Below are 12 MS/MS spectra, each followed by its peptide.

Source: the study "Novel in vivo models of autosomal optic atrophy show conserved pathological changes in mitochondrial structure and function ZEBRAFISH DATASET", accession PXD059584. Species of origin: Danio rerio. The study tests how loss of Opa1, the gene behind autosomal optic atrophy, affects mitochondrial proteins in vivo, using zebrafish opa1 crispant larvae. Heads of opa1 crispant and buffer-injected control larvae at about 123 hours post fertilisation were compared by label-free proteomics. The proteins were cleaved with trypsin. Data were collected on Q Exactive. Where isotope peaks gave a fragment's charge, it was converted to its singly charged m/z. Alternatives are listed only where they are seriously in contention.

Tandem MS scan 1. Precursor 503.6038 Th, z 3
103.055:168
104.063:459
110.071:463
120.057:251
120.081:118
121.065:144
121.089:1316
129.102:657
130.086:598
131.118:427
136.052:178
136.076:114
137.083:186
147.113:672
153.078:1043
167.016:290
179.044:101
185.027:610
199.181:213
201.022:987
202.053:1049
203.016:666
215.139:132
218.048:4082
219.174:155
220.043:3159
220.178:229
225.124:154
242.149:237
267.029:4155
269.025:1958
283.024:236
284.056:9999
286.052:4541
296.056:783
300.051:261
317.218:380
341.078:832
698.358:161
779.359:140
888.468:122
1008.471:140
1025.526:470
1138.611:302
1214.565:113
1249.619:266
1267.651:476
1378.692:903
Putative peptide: LQELHNRWDGLK, probability 0.90
Neutral mass: 1507.790 Da; Residues whose order the peaks leave open: N6-D9, G10-L11
Fragment assignments: 110.071 imm H, 129.102 y1-H2O, 130.086 y1-NH3, 147.113 y1, 225.124 b2-NH3, 242.149 b2, 317.218 y3, 698.358 y11^2+, 888.468 y7, 1025.526 y8, 1138.611 y9, 1267.651 y10, 1378.692 y11-NH3

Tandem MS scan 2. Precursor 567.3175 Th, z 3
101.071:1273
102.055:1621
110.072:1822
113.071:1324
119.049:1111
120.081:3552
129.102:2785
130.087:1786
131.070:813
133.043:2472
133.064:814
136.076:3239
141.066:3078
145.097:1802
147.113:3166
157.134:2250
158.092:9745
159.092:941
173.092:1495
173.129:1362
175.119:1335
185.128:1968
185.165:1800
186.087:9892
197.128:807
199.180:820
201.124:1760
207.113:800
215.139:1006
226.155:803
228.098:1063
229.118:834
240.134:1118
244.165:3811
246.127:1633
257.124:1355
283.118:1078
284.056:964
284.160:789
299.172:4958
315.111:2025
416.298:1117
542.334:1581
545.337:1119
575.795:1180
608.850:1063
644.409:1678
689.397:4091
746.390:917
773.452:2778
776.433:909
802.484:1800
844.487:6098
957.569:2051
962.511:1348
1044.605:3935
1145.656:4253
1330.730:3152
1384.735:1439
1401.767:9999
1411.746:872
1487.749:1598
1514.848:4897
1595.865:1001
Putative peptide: NAIANATSLAEVERLK, probability 0.99
Neutral mass: 1698.931 Da; Residues whose order the peaks leave open: N1-A2, R14-L15
Fragment assignments: 102.055 imm E, 129.102 y1-H2O, 130.087 y1-NH3, 145.097 int. AT-CO, 147.113 y1, 157.134 int. AI-CO, 158.092 a2, 173.092 int. AT, 173.129 int. SL-CO, 185.128 int. AI, 186.087 b2, 201.124 int. SL, 229.118 int. EV, 257.124 int. ANA, 299.172 b3, 416.298 y3, 545.337 y4, 608.850 y11^2+, 644.409 y5, 773.452 y6, 844.487 y7, 957.569 y8, 1044.605 y9, 1145.656 y10, 1330.730 y12, 1384.735 y13-NH3, 1401.767 y13, 1514.848 y14

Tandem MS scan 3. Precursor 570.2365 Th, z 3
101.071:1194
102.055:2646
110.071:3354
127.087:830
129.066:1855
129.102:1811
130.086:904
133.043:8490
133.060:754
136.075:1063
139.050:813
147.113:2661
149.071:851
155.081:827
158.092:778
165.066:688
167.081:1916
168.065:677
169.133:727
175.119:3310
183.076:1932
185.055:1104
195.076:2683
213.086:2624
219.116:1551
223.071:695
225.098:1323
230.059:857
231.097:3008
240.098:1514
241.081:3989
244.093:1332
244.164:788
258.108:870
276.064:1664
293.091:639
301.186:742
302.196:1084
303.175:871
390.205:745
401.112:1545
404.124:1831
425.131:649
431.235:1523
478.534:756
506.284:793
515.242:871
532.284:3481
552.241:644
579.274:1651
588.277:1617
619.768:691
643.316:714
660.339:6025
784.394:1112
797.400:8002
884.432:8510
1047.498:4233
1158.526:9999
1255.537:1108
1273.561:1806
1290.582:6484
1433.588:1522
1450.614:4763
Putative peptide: EEC[Carbamidomethyl]DQYSHQTQQR, probability 0.99
Neutral mass: 1707.688 Da; Residues whose order the peaks leave open: none
Fragment assignments: 101.071 imm Q, 102.055 a1, 110.071 imm H, 133.043 imm C(cam), 136.075 imm Y, 158.092 y1-NH3, 175.119 y1, 225.098 int. SH, 231.097 a2, 241.081 b2-H2O, 244.093 int. DQ, 276.064 int. C[Carbamidomethyl]D, 303.175 y2, 401.112 b3-H2O, 404.124 int. C[Carbamidomethyl]DQ, 431.235 y3, 515.242 y8-H2O^2+, 532.284 y4, 579.274 y9-H2O^2+, 588.277 y9^2+, 643.316 y5-NH3, 660.339 y5, 797.400 y6, 884.432 y7, 1047.498 y8, 1158.526 y9-NH3, 1273.561 y10-NH3, 1290.582 y10, 1433.588 y11-NH3, 1450.614 y11

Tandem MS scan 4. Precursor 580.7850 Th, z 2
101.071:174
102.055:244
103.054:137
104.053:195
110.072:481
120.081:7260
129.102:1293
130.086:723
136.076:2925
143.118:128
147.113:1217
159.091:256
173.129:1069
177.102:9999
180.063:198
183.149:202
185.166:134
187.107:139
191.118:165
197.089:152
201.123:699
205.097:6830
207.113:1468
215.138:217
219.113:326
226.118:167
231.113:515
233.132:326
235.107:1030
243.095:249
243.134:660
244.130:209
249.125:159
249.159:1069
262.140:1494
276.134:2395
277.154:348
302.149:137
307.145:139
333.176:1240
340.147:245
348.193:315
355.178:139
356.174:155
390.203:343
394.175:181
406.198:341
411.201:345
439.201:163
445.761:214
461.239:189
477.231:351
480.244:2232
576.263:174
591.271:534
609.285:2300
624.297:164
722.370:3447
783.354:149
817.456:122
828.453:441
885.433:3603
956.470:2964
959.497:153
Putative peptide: GFAYIEFADK, probability 0.99
Neutral mass: 1159.555 Da; Residues whose order the peaks leave open: G1-F2
Fragment assignments: 102.055 imm E, 120.081 imm F, 129.102 y1-H2O, 130.086 y1-NH3, 136.076 imm Y, 147.113 y1, 177.102 a2, 191.118 int. FA-CO, 205.097 b2, 207.113 int. AY-CO, 215.138 int. IE-CO, 219.113 int. FA, 235.107 int. AY, 243.134 int. IE, 244.130 y2-H2O, 249.159 int. YI-CO, 262.140 y2, 276.134 b3, 277.154 int. YI, 333.176 y3, 348.193 int. AYI, 390.203 int. IEF, 406.198 int. YIE, 411.201 a4, 439.201 b4, 461.239 int. IEFA, 477.231 int. AYIE, 480.244 y4, 591.271 y5-H2O, 609.285 y5, 722.370 y6, 885.433 y7, 956.470 y8

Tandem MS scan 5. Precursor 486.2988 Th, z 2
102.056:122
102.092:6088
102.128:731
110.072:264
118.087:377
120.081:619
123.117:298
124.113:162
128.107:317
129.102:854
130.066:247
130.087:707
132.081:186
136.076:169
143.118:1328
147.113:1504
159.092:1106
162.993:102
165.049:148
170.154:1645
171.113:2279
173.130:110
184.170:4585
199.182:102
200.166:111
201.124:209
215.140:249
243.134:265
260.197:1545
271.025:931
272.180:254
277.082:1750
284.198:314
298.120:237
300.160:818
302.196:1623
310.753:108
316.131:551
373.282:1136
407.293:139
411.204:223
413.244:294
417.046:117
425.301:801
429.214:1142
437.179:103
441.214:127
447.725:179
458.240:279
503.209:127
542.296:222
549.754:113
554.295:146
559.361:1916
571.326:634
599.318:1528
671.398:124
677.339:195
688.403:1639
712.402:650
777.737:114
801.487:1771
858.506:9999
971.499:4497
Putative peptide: IGLEWLLK, probability 0.99
Neutral mass: 970.583 Da; Residues whose order the peaks leave open: none
Fragment assignments: 102.056 imm E, 129.102 y1-H2O, 130.087 y1-NH3, 143.118 a2, 147.113 y1, 159.092 imm W, 171.113 b2, 215.140 int. LE-CO, 243.134 int. LE, 260.197 y2, 284.198 b3, 298.120 int. EW-H2O, 316.131 int. EW, 373.282 y3, 411.204 int. LEW-H2O, 413.244 b4, 429.214 int. LEW, 542.296 int. LEWL, 559.361 y4, 571.326 a5, 599.318 b5, 688.403 y5, 712.402 b6, 801.487 y6, 858.506 y7

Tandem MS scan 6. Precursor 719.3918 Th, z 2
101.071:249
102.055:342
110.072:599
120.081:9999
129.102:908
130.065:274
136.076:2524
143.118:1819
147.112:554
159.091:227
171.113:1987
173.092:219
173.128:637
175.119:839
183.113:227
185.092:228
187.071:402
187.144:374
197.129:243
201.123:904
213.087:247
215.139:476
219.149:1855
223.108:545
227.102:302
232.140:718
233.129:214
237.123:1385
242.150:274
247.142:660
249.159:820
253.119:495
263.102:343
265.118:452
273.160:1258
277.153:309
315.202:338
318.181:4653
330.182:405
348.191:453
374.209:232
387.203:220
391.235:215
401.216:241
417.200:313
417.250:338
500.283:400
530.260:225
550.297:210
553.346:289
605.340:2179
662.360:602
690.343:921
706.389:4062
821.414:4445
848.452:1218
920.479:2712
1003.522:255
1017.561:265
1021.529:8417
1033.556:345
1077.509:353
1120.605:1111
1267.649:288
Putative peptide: GIFVTVDTPYLGR, probability 0.99
Neutral mass: 1436.769 Da; Residues whose order the peaks leave open: G1-I2, P9-L11
Fragment assignments: 120.081 imm F, 136.076 imm Y, 143.118 a2, 171.113 b2, 173.128 int. VT-CO, 175.119 y1, 183.113 int. VT-H2O, 201.123 int. VT, 219.149 int. FV-CO, 232.140 y2, 247.142 int. FV, 249.159 int. YL-CO, 277.153 int. YL, 318.181 b3, 330.182 int. FVT-H2O, 348.191 int. FVT, 374.209 int. PYL, 417.200 int. TVDT, 417.250 b4, 500.283 b5-H2O, 605.340 y5, 706.389 y6, 821.414 y7, 920.479 y8, 1003.522 y9-H2O, 1021.529 y9, 1120.605 y10

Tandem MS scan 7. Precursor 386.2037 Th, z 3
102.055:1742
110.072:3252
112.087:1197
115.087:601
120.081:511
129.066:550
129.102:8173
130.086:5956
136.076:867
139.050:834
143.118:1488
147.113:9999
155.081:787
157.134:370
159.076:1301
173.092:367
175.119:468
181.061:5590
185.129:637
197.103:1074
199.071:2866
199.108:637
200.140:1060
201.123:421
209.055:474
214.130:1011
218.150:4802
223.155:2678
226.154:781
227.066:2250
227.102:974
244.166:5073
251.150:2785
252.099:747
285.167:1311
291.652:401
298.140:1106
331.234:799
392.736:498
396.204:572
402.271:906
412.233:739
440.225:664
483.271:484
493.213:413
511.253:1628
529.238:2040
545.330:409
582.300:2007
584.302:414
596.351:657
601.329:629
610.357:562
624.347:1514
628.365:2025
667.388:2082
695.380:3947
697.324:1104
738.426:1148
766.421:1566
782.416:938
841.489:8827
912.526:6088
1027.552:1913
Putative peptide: EDAGRPEALAK, probability 0.99
Neutral mass: 1155.589 Da; Residues whose order the peaks leave open: P6-E7
Fragment assignments: 102.055 a1, 112.087 imm R-NH3, 129.066 int. AG, 129.102 y1-H2O, 130.086 y1-NH3, 147.113 y1, 157.134 int. AL-CO, 185.129 int. AL, 199.108 int. PE-CO, 200.140 y2-H2O, 201.123 y2-NH3, 214.130 int. GR, 218.150 y2, 227.066 b2-H2O, 227.102 int. PE, 285.167 int. AGR, 298.140 int. PEA, 331.234 y3, 392.736 y7^2+, 402.271 y4, 440.225 int. GRPE, 529.238 b5, 610.357 y6-H2O, 628.365 y6, 841.489 y8, 912.526 y9, 1027.552 y10

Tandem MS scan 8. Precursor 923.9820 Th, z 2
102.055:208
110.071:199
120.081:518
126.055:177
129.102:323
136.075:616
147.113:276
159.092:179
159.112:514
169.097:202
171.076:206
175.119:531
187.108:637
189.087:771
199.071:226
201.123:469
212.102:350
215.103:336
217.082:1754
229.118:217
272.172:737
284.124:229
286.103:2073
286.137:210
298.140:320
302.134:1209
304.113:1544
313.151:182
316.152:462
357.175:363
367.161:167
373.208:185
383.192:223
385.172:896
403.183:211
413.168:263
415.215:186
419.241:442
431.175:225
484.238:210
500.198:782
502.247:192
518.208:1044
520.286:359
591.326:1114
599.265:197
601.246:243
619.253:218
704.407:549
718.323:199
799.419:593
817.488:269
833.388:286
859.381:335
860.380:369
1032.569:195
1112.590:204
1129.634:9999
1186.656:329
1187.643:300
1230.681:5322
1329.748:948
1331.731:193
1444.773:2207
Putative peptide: SESVDVTPNTLIATFPR, probability 0.99
Neutral mass: 1845.949 Da; Residues whose order the peaks leave open: S1-E2, N9-T10
Fragment assignments: 102.055 imm E, 120.081 imm F, 159.112 int. SV-CO, 169.097 int. SV-H2O, 175.119 y1, 187.108 int. SV, 189.087 a2, 199.071 b2-H2O, 201.123 int. VT, 212.102 int. PN, 215.103 int. VD, 217.082 b2, 272.172 y2, 284.124 int. SVD-H2O, 286.103 b3-H2O, 298.140 int. ESV-H2O, 302.134 int. SVD, 304.113 b3, 313.151 int. TPN, 316.152 int. ESV, 385.172 b4-H2O, 403.183 b4, 415.215 int. VDVT, 419.241 y3, 431.175 int. ESVD, 500.198 b5-H2O, 518.208 b5, 520.286 y4, 591.326 y5, 599.265 b6-H2O, 704.407 y6, 718.323 b7, 817.488 y7, 1032.569 y9, 1129.634 y10, 1230.681 y11, 1329.748 y12, 1444.773 y13

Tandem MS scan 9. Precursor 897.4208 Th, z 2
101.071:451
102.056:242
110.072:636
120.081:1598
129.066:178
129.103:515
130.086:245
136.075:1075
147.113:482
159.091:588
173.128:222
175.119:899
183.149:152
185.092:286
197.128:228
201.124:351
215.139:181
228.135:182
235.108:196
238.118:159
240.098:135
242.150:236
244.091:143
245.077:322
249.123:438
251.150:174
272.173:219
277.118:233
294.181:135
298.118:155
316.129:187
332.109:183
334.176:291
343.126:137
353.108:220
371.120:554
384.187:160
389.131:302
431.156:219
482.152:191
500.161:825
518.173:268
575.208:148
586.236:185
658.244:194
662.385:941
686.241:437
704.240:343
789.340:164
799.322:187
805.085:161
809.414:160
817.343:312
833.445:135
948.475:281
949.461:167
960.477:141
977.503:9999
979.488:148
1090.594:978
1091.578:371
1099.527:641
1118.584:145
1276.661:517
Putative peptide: EGSDEWIPAFSGLTER, probability 0.90
Neutral mass: 1792.827 Da; Residues whose order the peaks leave open: E1-D4, P8-A9, F10-E15
Fragment assignments: 102.056 a1, 120.081 imm F, 159.091 imm W, 175.119 y1, 197.128 int. LT-H2O, 215.139 int. LT, 235.108 int. FS, 245.077 int. DE, 298.118 int. EW-H2O, 316.129 int. EW, 332.109 int. SDE, 371.120 b4-H2O, 389.131 b4, 431.156 int. DEW, 500.161 b5-H2O, 518.173 b5, 686.241 b6-H2O, 704.240 b6, 789.340 a7, 799.322 b7-H2O, 809.414 y7, 817.343 b7, 960.477 y9-NH3, 977.503 y9, 1090.594 y10, 1276.661 y11

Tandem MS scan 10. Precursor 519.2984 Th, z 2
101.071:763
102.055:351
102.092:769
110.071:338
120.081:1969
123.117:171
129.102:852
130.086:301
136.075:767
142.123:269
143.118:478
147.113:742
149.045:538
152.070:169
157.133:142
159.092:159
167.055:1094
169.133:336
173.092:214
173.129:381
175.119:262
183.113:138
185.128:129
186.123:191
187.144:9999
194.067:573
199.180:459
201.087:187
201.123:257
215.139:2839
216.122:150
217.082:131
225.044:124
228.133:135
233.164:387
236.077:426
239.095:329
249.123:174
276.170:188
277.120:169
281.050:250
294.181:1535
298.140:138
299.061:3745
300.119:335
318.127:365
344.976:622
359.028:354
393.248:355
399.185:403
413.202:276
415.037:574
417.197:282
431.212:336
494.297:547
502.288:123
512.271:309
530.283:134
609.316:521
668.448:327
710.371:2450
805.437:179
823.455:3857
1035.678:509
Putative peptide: TLITDTVFK, probability 0.99
Neutral mass: 1036.582 Da; Residues whose order the peaks leave open: T1-L2, T4-D5
Fragment assignments: 120.081 imm F, 129.102 y1-H2O, 130.086 y1-NH3, 147.113 y1, 173.129 int. TV-CO, 183.113 int. TV-H2O, 187.144 a2, 201.123 int. TV, 215.139 b2, 217.082 int. TD, 276.170 y2-H2O, 294.181 y2, 300.119 int. TDT-H2O, 318.127 int. TDT, 393.248 y3, 417.197 int. TDTV, 431.212 int. ITDT, 494.297 y4, 710.371 y6, 805.437 y7-H2O, 823.455 y7

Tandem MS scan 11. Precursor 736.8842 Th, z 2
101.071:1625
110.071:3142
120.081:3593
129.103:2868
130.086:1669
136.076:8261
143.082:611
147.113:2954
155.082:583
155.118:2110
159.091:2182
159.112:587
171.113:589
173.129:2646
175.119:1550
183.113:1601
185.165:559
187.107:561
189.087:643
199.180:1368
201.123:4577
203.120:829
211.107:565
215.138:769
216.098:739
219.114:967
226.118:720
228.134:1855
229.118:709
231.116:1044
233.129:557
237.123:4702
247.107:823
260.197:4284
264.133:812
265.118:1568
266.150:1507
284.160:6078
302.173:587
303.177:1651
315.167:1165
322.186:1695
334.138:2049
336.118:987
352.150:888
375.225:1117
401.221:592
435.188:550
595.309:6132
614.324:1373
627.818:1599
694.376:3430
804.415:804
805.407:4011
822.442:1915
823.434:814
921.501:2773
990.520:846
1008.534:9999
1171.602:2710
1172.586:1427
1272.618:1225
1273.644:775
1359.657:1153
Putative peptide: LSTYSVQVGYDLK, probability 0.99
Neutral mass: 1471.754 Da; Residues whose order the peaks leave open: L1-S2, G9-Y10
Fragment assignments: 101.071 imm Q, 129.103 y1-H2O, 130.086 y1-NH3, 136.076 imm Y, 147.113 y1, 159.112 int. SV-CO, 173.129 a2, 183.113 b2-H2O, 187.107 int. SV, 189.087 int. ST, 201.123 b2, 228.134 int. VQ, 229.118 int. DL, 237.123 int. TY-CO, 247.107 int. TY-H2O, 260.197 y2, 265.118 int. TY, 284.160 b3-H2O, 302.173 b3, 315.167 int. SVQ, 334.138 int. STY-H2O, 336.118 int. GYD, 352.150 int. STY, 375.225 y3, 435.188 int. VGYD, 595.309 y5, 627.818 y11-H2O^2+, 694.376 y6, 804.415 y7-H2O, 805.407 y7-NH3, 822.442 y7, 921.501 y8, 990.520 y9-H2O, 1008.534 y9, 1171.602 y10

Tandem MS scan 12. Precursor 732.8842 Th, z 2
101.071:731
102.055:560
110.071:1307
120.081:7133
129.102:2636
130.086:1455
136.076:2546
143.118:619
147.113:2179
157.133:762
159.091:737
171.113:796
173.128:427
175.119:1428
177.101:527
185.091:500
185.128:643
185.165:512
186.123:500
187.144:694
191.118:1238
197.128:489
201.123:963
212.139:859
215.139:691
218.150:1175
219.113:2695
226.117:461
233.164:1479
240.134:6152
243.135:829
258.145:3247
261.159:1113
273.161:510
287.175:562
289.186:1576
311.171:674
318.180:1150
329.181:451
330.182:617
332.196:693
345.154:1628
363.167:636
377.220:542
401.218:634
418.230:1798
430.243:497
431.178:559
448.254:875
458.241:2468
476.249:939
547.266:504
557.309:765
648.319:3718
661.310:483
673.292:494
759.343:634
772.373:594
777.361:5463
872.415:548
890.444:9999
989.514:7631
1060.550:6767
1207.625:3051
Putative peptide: GSIFAVLETEEAAK, probability 0.99
Neutral mass: 1463.754 Da; Residues whose order the peaks leave open: G1-I3
Fragment assignments: 102.055 imm E, 120.081 imm F, 129.102 y1-H2O, 130.086 y1-NH3, 143.118 int. AV-CO, 147.113 y1, 171.113 int. AV, 191.118 int. FA-CO, 201.123 y2-NH3, 215.139 int. LE-CO, 218.150 y2, 219.113 int. FA, 233.164 int. IF-CO, 240.134 b3-H2O, 243.135 int. LE, 258.145 b3, 261.159 int. IF, 289.186 y3, 318.180 int. FAV, 332.196 int. IFA, 418.230 y4, 431.178 int. TEEA, 448.254 a5, 458.241 b5-H2O, 476.249 b5, 547.266 y5, 557.309 b6-H2O, 648.319 y6, 777.361 y7, 890.444 y8, 989.514 y9, 1060.550 y10, 1207.625 y11